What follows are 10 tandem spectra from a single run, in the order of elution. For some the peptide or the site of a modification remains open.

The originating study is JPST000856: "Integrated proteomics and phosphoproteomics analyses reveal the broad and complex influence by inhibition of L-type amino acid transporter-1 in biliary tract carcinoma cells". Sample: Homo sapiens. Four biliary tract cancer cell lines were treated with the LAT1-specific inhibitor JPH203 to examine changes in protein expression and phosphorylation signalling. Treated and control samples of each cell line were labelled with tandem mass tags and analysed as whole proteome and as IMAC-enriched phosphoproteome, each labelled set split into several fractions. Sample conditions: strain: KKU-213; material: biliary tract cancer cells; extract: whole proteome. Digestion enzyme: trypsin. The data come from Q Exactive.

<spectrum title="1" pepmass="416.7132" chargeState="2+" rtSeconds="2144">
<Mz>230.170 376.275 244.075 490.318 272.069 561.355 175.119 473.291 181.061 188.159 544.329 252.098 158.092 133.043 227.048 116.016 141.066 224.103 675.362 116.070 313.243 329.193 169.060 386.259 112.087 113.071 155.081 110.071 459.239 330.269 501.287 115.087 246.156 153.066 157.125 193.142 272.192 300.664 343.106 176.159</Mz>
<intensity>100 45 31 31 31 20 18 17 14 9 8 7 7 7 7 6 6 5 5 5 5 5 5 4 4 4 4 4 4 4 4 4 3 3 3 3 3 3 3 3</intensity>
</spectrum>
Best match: none found

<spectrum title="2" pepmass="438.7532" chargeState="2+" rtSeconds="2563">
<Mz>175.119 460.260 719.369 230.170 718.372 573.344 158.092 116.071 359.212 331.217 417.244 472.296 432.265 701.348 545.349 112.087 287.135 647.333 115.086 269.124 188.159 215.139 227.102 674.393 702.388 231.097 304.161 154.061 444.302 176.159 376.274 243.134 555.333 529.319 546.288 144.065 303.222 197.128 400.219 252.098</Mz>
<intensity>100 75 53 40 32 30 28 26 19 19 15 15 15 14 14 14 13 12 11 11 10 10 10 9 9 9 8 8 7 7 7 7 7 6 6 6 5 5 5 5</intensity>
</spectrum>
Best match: no peptide assigned

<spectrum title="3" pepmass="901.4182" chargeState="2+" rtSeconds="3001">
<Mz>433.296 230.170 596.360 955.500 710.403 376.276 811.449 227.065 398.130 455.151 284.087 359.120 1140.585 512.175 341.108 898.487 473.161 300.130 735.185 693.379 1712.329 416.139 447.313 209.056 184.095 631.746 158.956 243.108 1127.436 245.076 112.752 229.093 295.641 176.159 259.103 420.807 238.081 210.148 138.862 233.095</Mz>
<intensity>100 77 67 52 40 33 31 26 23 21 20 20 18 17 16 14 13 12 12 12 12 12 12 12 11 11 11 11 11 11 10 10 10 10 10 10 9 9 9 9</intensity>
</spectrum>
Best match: [TMT6plex]-WNVT[Phospho]T[Phospho]TNYGK[TMT6plex]
Probability correct: 0.60
Other contenders: none
Peak annotations: 376.276 is y1, 433.296 is y2, 596.360 is y3, 710.403 is y4, 811.449 is y5, 693.379 is y4-NH3, 230.170 is intact tag

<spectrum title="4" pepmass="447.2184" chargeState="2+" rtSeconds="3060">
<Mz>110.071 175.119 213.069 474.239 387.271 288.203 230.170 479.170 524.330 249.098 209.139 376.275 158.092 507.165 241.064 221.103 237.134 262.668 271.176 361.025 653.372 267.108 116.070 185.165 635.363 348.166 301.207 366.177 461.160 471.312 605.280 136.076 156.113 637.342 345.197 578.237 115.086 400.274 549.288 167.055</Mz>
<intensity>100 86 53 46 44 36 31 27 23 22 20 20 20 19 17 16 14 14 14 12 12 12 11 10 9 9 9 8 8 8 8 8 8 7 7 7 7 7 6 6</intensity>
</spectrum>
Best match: unidentified

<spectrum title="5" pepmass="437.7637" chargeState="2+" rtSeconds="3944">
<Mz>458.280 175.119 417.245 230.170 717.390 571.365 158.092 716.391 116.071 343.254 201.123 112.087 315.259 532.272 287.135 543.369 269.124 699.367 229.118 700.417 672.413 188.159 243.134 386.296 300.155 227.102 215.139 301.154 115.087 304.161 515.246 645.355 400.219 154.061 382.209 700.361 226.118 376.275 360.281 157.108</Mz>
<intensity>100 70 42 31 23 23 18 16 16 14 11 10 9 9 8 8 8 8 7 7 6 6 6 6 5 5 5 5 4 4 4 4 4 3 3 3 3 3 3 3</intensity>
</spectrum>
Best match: no confident match

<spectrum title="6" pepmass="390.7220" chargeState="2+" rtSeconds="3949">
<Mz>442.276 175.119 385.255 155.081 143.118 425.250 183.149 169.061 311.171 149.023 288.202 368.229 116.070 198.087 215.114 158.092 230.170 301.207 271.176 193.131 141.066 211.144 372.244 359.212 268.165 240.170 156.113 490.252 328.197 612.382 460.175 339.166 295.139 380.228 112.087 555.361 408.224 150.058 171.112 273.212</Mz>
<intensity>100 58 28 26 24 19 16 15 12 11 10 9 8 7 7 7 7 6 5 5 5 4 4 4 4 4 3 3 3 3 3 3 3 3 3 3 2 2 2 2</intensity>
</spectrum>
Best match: [Acetyl]-AGAPGPLR
Probability correct: 0.40
Other contenders: none
Peak annotations: 175.119 is y1, 288.202 is y2, 385.255 is y3, 442.276 is y4, 339.166 is b4, 158.092 is y1-NH3, 271.176 is y2-NH3, 368.229 is y3-NH3, 425.250 is y4-NH3, 311.171 is a4, 155.081 is int PG, 183.149 is int PL-CO, 211.144 is int PL, 268.165 is int GPL, 112.087 is immonium R-NH3

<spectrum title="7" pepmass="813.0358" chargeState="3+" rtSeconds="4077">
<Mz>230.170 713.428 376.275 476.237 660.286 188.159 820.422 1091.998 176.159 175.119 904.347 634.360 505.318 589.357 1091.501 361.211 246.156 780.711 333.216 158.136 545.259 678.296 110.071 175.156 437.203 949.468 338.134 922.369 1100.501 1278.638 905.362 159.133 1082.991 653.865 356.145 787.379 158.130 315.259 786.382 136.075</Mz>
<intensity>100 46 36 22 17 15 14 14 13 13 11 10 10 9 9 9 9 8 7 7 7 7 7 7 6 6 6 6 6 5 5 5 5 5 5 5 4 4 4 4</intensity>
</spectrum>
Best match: [TMT6plex]-MDS[Phospho]DEDEK[TMT6plex]EGEEEK[TMT6plex]
Probability correct: 0.99
Other contenders: none
Molecular formula: C88[13C]12H161N19[15N]3O43PS | Mass error: -0.2 ppm | Intensity explained: 52% | Bonds covered: 8 of 13
Peak annotations: 376.275 is y1, 505.318 is y2, 634.360 is y3, 820.422 is y5, 949.468 is y6, 653.865 is y7++, 361.211 is b1, 476.237 is b2, 545.259 is b3-H3PO4, 660.286 is b4-H3PO4, 904.347 is b6-H3PO4, 333.216 is a1, 230.170 is intact tag

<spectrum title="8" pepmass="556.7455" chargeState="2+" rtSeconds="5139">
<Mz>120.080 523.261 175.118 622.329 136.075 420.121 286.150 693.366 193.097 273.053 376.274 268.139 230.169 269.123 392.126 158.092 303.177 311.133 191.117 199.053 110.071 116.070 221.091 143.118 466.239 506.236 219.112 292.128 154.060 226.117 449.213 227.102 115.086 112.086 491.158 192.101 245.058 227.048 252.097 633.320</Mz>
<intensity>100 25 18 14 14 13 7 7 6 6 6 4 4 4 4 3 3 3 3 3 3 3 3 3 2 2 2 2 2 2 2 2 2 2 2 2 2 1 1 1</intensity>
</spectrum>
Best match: unidentified

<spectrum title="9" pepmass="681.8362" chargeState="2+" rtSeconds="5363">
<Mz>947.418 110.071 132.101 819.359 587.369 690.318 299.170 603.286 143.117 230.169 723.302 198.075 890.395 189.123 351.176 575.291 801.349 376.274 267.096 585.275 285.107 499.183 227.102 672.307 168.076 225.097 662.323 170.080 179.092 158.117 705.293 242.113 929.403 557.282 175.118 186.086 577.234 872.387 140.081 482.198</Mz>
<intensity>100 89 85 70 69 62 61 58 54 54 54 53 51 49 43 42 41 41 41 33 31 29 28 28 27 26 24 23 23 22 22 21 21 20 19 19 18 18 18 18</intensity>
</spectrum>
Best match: none found

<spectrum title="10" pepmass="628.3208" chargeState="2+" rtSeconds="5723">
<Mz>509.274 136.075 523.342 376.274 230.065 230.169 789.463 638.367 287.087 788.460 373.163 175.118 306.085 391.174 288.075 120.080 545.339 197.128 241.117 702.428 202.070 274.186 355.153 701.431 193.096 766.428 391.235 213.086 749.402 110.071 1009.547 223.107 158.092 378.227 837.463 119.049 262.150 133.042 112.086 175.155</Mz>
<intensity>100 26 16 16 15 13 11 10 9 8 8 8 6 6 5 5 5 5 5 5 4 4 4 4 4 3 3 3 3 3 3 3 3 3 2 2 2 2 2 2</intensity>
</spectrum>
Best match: not identified